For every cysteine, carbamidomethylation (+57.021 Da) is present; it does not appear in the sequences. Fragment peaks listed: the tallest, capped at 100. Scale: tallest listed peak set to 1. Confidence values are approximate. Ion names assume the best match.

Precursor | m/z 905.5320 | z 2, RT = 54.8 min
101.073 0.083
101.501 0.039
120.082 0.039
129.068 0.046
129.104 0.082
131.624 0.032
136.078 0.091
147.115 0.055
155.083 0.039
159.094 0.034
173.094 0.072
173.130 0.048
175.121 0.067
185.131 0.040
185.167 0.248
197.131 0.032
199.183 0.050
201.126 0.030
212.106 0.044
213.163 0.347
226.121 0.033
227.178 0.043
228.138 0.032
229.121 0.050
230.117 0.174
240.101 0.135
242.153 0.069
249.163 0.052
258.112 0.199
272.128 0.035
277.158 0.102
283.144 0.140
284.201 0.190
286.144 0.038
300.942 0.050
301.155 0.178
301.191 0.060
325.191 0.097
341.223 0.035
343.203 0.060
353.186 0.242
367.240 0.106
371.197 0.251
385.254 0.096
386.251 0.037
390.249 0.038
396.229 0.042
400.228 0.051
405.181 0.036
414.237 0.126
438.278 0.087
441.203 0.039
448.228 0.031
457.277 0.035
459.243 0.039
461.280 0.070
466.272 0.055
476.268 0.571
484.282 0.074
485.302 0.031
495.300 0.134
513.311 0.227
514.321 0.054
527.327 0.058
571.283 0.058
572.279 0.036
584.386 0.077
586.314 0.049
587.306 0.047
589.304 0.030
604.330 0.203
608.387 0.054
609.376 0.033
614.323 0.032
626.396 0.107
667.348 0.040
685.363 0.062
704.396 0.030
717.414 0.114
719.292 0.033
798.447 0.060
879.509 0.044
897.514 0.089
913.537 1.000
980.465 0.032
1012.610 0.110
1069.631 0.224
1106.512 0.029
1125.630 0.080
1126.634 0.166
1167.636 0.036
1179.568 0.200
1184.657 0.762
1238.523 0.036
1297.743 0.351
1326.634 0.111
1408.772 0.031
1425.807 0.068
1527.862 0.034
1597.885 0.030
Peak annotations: {"y1 +R": 175.121, "y4 +PGF": 476.268, "y5 +Q": 604.330, "y6 +I": 717.414, "y8 +PV": 913.537, "y8(2+)": 457.277, "y9 +V": 1012.610, "y10 +G": 1069.631, "y11 +N[Deamidated]": 1184.657, "y12 +I": 1297.743, "y13 +Q": 1425.807, "y15 +AT": 1597.885, "b2 +VI": 213.163, "b3 +A": 284.201, "b4 +T": 385.254, "b5 +Q": 513.311, "b6 +I": 626.396, "b8 +N[Deamidated]G": 798.447, "b9 +V": 897.514, "y4-17": 459.243, "y5-17": 587.306, "y11-17": 1167.636, "y13-17": 1408.772, "b4-18": 367.240, "b5-18": 495.300, "b6-18": 608.387, "b9-18": 879.509, "a2": 185.167, "internal PG": 155.083, "internal AT": 173.094, "internal IA": 185.131, "internal VP": 197.131, "internal IN[Deamidated]-28": 201.126, "internal TQ-18": 212.106, "internal QP": 226.121, "internal IN[Deamidated]": 229.121, "internal TQ": 230.117, "internal QI": 242.153, "internal N[Deamidated]GV": 272.128, "internal QPG": 283.144, "internal IN[Deamidated]G": 286.144, "internal ATQ": 301.155, "internal TQI-18": 325.191, "internal VIQ": 341.223, "internal TQI": 343.203, "internal IQPG": 396.229, "internal IATQ": 414.237, "internal PVIQ": 438.278, "Q immonium": 101.073, "F immonium": 120.082}
Rank 1: VIATQIN[Deamidated]GVPVIQPGFR, probability 99%
Mass error: +19.1 ppm
Bonds covered: 12 of 16
Protein match: Bifunctional metallophosphatase/5'-nucleotidase (RAK27_07115, A0AAW9K0N5)
Position in protein: 237-253
Observed mass: 1809.049 Da
Residues whose order the peaks leave open: V1-I2, P10-V11, P14-F16

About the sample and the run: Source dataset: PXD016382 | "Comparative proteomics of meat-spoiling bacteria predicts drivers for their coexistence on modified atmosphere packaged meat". Sample details: material: bacterial cells; medium: meat simulation medium; time: exponential growth phase. Peptides were generated by digestion with trypsin. Spectra from Q Exactive HF-X, fragmentation method HCD.